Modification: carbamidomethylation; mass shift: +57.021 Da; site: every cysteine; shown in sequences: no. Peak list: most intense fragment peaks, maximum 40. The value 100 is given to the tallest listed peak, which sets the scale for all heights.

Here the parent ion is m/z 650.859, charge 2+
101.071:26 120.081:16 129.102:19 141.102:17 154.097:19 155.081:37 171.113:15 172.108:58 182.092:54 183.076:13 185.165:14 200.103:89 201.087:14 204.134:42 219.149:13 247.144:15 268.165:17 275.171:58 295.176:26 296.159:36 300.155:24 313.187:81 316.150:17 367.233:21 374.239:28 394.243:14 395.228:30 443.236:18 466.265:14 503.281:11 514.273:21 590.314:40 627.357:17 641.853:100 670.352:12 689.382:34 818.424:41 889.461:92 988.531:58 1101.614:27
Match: none found

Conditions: Sample details: method: data-dependent acquisition. Peptides were generated by digestion with trypsin. The experiment used HCD for fragmentation.